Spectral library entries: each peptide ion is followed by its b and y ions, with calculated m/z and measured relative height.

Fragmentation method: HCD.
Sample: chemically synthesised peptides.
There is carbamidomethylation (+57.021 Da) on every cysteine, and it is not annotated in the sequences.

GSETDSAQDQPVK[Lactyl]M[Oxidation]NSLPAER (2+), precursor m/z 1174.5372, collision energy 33
1329.68(55) (y11); 1133.56(17) (y9); 933.45(14) (y8); 672.37(16) (y6);
648.25(10) (b7); 472.25(100) (y4); 304.16(9) (y2); 274.10(7) (b3);
175.12(26) (y1)

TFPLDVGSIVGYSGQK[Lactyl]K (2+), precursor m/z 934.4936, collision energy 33
1619.86(15) (y15); 1522.81(9) (y14); 1409.73(38) (y13); 1294.70(26) (y12);
1195.63(98) (y11); 1138.61(22) (y10); 1051.58(24) (y9); 938.49(75) (y8);
839.43(100) (y7); 810.44(11) (y15++); 782.40(18) (y6); 673.36(3) (b6);
619.34(51) (y5); 532.31(32) (y4); 475.29(5) (y3); 459.26(4) (b4);
347.23(42) (y2); 346.18(7) (b3); 249.12(22) (b2); 147.11(10) (y1)

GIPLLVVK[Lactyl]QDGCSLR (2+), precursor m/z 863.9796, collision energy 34
692.47(7) (b7); 593.40(46) (b6); 592.29(16) (y5); 568.34(20) (b10++);
494.33(49) (b5); 381.25(100) (b4); 375.24(31) (y3); 288.20(30) (y2);
268.17(79) (b3); 175.12(88) (y1); 171.11(12) (b2)

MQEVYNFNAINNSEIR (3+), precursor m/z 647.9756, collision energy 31
1030.53(7) (y9); 916.48(15) (y8); 912.39(10) (b7); 845.45(19) (y7);
777.39(5) (y13++); 765.32(12) (b6); 732.36(72) (y6); 651.28(12) (b5);
589.30(1) (y10++); 504.28(10) (y4); 488.22(5) (b4); 423.23(6) (y7++);
417.25(10) (y3); 389.15(15) (b3); 366.69(4) (y6++); 288.20(30) (y2);
260.11(11) (b2); 209.13(3) (y3++); 175.12(100) (y1)

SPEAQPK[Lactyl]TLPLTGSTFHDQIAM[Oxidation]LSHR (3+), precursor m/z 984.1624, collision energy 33
1926.95(22) (y17); 1716.81(12) (y15); 1615.76(15) (y14); 1370.66(11) (y11);
1223.59(23) (y10); 1219.63(84) (y21++); 1171.10(10) (y20++); 1086.54(19) (y9);
1071.04(21) (y19++); 1024.53(11) (b9); 1020.52(17) (y18++); 971.51(24) (y8);
963.98(100) (y17++); 858.91(19) (y15++); 808.39(8) (y14++); 730.37(19) (y6);
685.84(8) (y11++); 659.33(7) (y5); 612.30(9) (y10++); 513.23(49) (b5);
385.17(71) (b4); 314.13(73) (b3); 312.18(6) (y2); 185.09(45) (b2);
175.12(29) (y1)

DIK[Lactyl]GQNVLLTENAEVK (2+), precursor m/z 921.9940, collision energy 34
1414.75(23) (y13); 1397.73(11) (b12); 1229.67(17) (y11); 1016.56(100) (y9);
903.48(26) (y8); 790.39(23) (y7); 699.37(19) (b12++); 689.35(12) (y6);
560.30(13) (y5); 429.23(42) (b3); 375.22(7) (y3); 246.18(10) (y2);
229.12(13) (b2); 147.11(18) (y1)

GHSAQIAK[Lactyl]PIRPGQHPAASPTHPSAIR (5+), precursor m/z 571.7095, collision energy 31
1037.55(1) (b20++); 1036.55(2) (y10); 995.54(3) (y19++); 965.52(3) (y9);
909.99(1) (b17++); 878.48(9) (y8); 874.47(4) (b16++); 865.45(10) (b8);
825.94(26) (b15++); 792.11(12) (y22+++); 781.43(1) (y7); 757.42(9) (b14++);
754.41(12) (y21+++); 735.38(1) (y14++); 730.73(3) (y20+++); 725.72(12) (b21+++);
693.39(9) (b13++); 692.04(2) (b20+++); 680.38(7) (y6); 665.34(17) (b7);
664.03(42) (y19+++); 659.69(2) (b19+++); 631.68(2) (y18+++); 607.00(52) (b17+++);
602.83(67) (y12++); 594.30(11) (b6); 583.32(1) (b16+++); 554.30(36) (y11++);
550.97(10) (b15+++); 543.32(100) (y5); 538.30(1) (b10++); 518.78(18) (y10++);
483.26(13) (y9++); 481.76(2) (b9++); 481.22(13) (b5); 447.91(4) (y13+++);
446.27(19) (y4); 439.75(14) (y8++); 433.23(9) (b8++); 411.24(1) (b11+++);
402.22(51) (y12+++); 391.22(1) (y7++); 359.24(12) (y3); 353.16(8) (b4);
340.70(7) (y6++); 333.17(7) (b7++); 297.65(1) (b6++); 288.20(10) (y2);
282.12(22) (b3); 272.17(92) (y5++); 241.11(1) (b5++); 195.09(91) (b2);
175.12(33) (y1)

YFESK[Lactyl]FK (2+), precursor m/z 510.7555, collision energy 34
857.44(59) (y6); 710.37(100) (y5); 581.33(50) (y4); 494.30(17) (y3);
440.18(1) (b3); 311.14(14) (b2); 294.18(35) (y2); 147.11(15) (y1)

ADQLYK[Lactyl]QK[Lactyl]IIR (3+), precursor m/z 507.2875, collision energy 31
1092.64(1) (y7); 929.58(4) (y6); 919.45(1) (b7); 791.39(1) (b6);
729.46(24) (y5); 601.40(23) (y4); 591.28(6) (b5); 546.82(6) (y7++);
465.29(100) (y6++); 460.23(2) (b7++); 428.21(15) (b4); 401.29(36) (y3);
396.20(1) (b6++); 315.13(26) (b3); 288.20(27) (y2); 187.07(17) (b2);
175.12(51) (y1)

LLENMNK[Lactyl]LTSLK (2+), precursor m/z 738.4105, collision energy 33
1362.73(12) (y11); 1249.65(94) (y10); 1120.60(62) (y9); 1006.56(39) (y8);
915.46(4) (b7); 875.52(72) (y7); 761.48(33) (y6); 601.30(4) (b5);
561.36(41) (y5); 470.26(7) (b4); 448.28(71) (y4); 356.22(8) (b3);
347.23(42) (y3); 260.20(16) (y2); 227.18(100) (b2); 147.11(39) (y1)

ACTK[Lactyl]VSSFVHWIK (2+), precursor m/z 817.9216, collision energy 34
1403.77(24) (y11); 1302.72(19) (y10); 1102.60(67) (y9); 1003.54(100) (y8);
916.50(14) (y7); 829.47(12) (y6); 744.87(13) (b12++); 702.39(7) (y11++);
682.40(12) (y5); 583.34(47) (y4); 533.24(5) (b4); 446.28(35) (y3);
260.20(14) (y2); 147.11(24) (y1)

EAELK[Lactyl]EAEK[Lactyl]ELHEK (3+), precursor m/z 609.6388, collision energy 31
1384.70(1) (y10); 1301.61(1) (b10); 1184.58(32) (y9); 1055.54(51) (y8);
984.50(34) (y7); 972.45(2) (b8); 855.46(35) (y6); 849.43(3) (y13++);
840.90(1) (b13++); 813.91(13) (y12++); 772.37(4) (b6); 749.39(38) (y11++);
692.85(100) (y10++); 655.34(40) (y5); 643.33(8) (b5); 592.79(64) (y9++);
528.27(27) (y8++); 526.30(26) (y4); 492.75(12) (y7++); 428.23(15) (y6++);
413.21(51) (y3); 386.69(2) (b6++); 328.17(1) (y5++); 276.16(34) (y2);
263.65(3) (y4++); 207.11(4) (y3++); 201.09(35) (b2); 147.11(31) (y1)

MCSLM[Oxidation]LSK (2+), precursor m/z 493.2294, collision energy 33
694.38(100) (y6); 607.35(24) (y5); 494.26(27) (y4); 347.23(48) (y3);
234.14(32) (y2); 147.11(81) (y1)

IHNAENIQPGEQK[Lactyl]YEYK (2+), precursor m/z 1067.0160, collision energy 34
1882.88(5) (y15); 1768.84(4) (y14); 1697.80(4) (y13); 1568.76(7) (y12);
1454.72(4) (y11); 1341.63(4) (y10); 1331.63(3) (b12); 1213.57(100) (y9);
1203.58(4) (b11); 1116.52(7) (y8); 1059.50(3) (y7); 1017.51(2) (b9);
1010.47(4) (y16++); 930.46(6) (y6); 920.46(28) (b8); 802.40(13) (y5);
792.40(24) (b7); 679.32(26) (b6); 602.29(11) (b11++); 602.28(11) (y4);
565.27(18) (b5); 439.22(5) (y3); 436.23(12) (b4); 365.19(31) (b3);
310.18(16) (y2); 251.15(61) (b2); 147.11(7) (y1)